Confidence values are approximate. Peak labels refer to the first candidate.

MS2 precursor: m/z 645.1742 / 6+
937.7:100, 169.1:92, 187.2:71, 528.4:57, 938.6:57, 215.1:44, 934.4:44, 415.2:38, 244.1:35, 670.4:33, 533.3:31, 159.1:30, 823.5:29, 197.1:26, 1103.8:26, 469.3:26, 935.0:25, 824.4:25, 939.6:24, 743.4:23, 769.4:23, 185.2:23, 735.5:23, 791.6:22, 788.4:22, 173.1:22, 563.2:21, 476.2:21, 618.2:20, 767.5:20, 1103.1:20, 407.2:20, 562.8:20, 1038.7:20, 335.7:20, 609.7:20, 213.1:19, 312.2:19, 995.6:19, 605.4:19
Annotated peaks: {"y5+": 533.3, "y6+": 670.4, "y6++": 335.7, "y7+": 769.4, "y9+": 937.7, "y9++": 469.3, "y10+": 1038.7, "y18++": 995.6, "y20+++": 735.5, "b2+": 215.1, "b3+": 312.2, "y8-NH3+": 823.5, "b2-H2O+": 197.1, "a2+": 187.2, "y9+ 13C": 938.6}
Possible peptides:
1. VDPVNFKLLSHSLLVTLAC(cam)HHPSDFTPAVHASLDK (fairly confident)
PTMs: carbamidomethylation on C19 | Elemental formula: C175H273N47O50S | Monoisotopic mass: 3864.9985 Da | Precursor mass error: +0.8 ppm | Stretches of unproven order: V1-D2, V4-V15, T16-L17, A18-F25, P27-A28, A31-K35

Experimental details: Proteins were digested with trypsin. Fragmentation | HCD. Fragment tolerance: 0.5 m/z.